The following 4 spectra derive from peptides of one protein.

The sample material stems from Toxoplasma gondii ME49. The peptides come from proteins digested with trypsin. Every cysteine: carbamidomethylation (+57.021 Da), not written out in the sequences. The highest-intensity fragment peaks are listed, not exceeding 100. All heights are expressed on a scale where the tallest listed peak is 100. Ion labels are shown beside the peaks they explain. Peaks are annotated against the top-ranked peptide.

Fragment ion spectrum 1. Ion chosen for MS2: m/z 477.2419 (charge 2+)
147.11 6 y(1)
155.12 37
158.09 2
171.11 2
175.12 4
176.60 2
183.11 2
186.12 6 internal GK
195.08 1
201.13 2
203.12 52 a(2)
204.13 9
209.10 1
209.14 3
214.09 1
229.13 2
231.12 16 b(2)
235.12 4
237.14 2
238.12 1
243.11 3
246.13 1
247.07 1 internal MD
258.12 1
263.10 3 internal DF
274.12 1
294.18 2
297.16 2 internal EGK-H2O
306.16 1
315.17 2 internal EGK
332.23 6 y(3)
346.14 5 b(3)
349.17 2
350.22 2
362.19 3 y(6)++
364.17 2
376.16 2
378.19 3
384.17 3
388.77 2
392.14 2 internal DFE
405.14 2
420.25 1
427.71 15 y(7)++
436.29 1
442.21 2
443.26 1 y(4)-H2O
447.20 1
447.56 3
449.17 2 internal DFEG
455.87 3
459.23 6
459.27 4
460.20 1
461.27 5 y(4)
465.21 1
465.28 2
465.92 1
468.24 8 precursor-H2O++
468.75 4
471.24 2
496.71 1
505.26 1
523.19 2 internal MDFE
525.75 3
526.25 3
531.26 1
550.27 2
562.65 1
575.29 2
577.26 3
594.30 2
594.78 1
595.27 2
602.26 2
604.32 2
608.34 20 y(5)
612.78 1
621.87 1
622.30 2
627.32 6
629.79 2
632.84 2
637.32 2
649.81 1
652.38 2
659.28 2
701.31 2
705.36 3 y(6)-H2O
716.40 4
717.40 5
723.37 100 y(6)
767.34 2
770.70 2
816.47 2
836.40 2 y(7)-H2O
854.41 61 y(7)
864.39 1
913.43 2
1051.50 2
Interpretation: VMDFEGKK
Reliability: 95%
Other candidates: none

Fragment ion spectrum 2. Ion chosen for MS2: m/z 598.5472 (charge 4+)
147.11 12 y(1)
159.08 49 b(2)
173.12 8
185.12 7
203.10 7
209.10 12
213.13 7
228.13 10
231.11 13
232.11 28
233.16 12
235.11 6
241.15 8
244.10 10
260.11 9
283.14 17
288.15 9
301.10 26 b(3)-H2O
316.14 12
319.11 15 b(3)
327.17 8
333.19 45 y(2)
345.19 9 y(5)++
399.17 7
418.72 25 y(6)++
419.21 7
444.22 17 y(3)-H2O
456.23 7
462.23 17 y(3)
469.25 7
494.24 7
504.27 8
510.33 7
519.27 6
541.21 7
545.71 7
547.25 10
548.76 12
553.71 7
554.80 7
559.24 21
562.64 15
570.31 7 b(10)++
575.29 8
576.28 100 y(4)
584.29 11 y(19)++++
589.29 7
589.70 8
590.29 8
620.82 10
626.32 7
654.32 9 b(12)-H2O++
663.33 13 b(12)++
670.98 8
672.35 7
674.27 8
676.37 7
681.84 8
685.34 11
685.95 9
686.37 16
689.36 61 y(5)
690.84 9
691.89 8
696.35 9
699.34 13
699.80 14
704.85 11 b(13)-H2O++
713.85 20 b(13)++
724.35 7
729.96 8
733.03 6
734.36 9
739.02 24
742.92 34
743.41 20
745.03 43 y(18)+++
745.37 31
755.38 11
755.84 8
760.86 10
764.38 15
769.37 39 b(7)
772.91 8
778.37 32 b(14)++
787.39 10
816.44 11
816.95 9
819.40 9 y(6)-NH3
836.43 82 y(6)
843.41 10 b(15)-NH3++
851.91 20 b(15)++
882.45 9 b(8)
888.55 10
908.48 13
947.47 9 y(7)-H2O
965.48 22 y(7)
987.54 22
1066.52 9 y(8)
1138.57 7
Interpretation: GTCVTLHLKEDATEFLNEWK
Reliability: 99%
Other candidates: none

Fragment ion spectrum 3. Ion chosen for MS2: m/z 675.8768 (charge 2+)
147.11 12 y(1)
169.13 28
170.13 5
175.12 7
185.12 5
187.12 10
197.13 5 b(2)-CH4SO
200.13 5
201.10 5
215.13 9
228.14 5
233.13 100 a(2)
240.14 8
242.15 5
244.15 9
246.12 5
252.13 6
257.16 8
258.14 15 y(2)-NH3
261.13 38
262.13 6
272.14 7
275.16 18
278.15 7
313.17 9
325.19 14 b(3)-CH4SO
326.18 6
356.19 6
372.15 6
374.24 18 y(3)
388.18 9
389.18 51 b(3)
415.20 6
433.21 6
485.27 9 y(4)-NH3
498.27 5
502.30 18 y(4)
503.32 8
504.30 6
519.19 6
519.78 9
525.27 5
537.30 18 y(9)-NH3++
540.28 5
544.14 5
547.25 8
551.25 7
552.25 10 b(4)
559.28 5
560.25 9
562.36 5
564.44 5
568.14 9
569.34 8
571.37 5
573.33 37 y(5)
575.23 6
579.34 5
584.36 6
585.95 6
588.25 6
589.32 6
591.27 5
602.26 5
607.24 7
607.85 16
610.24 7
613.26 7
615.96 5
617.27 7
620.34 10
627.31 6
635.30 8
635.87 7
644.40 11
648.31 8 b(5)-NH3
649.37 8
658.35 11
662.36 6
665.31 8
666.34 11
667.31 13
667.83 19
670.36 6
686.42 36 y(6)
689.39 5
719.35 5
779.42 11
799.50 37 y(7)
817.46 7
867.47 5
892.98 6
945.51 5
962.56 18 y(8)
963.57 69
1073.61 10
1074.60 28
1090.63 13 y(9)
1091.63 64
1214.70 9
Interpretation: M(+15.99)IQYLLAQVQK
Reliability: 99%
Other candidates: none

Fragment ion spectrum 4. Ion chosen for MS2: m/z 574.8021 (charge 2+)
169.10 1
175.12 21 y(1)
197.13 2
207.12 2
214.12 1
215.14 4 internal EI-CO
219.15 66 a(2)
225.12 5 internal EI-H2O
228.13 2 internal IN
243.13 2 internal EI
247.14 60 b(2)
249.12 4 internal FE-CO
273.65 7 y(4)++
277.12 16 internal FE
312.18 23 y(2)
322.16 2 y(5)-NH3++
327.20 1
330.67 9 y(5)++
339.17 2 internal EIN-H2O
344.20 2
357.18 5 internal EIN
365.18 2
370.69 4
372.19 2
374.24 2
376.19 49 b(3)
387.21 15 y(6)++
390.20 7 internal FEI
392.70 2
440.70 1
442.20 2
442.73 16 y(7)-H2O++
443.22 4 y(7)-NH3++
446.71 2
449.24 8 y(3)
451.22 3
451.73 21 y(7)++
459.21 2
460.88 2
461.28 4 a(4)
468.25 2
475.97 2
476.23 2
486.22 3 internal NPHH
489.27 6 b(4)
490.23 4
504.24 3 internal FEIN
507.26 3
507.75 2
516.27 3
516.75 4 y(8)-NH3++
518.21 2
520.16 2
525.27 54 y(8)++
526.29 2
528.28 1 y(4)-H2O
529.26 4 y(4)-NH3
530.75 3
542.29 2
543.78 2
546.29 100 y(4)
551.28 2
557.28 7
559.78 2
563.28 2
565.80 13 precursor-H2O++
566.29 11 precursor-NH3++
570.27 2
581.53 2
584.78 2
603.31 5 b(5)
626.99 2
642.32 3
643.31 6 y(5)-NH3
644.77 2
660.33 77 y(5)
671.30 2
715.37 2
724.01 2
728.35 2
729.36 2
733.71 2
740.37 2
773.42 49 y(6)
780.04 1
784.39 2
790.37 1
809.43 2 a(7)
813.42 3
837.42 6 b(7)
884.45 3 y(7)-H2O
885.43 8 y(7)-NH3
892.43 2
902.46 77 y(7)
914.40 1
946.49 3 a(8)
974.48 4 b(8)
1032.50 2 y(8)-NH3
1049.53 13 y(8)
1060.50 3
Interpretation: VFEINPHHR
Reliability: 99%
Other candidates: none

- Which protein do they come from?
  Heat shock protein 90, putative (TGME49_244560, A0A125YHZ8).

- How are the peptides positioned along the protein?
  GTCVTLHLKEDATEFLNEWK (252-271), VMDFEGKK (628-635), VFEINPHHR (728-736), MIQYLLAQVQK (737-747).

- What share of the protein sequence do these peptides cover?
  The coverage comes to 48 of 847 residues, or 6%.